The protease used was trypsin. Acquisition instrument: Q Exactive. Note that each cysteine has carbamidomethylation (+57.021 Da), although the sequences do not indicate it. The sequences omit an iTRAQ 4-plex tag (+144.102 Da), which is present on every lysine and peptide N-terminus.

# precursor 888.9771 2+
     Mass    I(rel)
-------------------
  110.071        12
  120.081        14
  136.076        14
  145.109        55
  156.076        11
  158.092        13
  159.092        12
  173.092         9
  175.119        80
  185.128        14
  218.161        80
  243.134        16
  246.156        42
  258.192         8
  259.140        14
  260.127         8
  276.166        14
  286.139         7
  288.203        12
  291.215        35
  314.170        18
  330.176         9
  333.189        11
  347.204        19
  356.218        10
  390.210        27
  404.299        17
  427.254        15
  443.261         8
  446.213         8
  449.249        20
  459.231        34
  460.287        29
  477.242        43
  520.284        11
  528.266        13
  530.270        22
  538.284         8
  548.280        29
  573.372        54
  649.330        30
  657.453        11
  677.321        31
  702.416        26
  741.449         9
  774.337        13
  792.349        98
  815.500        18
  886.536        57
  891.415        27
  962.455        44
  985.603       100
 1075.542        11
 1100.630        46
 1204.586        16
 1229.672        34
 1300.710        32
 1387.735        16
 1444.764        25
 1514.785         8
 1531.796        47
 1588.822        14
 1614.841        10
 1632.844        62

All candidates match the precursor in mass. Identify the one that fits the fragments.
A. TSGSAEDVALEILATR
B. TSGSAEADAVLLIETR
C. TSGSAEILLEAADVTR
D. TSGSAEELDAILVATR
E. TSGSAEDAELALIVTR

Answer A: TSGSAEDVALEILATR.

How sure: very high
Peak annotations: 175.119 [y1 +R], 276.166 [y2 +T], 347.204 [y3 +A], 460.287 [y4 +L], 573.372 [y5 +I], 702.416 [y6 +E], 815.500 [y7 +L], 886.536 [y8 +A], 985.603 [y9 +V], 1100.630 [y10 +D], 1229.672 [y11 +E], 1300.710 [y12 +A], 1387.735 [y13 +S], 1444.764 [y14 +G], 1531.796 [y15 +S], 246.156 [b1 +T], 333.189 [b2 +S], 390.210 [b3 +G], 477.242 [b4 +S], 548.280 [b5 +A], 677.321 [b6 +E], 792.349 [b7 +D], 891.415 [b8 +V], 962.455 [b9 +A], 1075.542 [b10 +L], 1204.586 [b11 +E], 158.092 [y1-NH3], 259.140 [y2-NH3], 330.176 [y3-NH3], 443.261 [y4-NH3], 459.231 [b4-H2O], 530.270 [b5-H2O], 774.337 [b7-H2O], 218.161 [a1], 449.249 [a4], 520.284 [a5], 649.330 [a6], 173.092 [internal AT], 185.128 [internal AL], 243.134 [internal LE], 286.139 [internal DVA], 314.170 [internal ALE], 356.218 [internal LEI], 427.254 [internal ALEI], 145.109 [whole tag]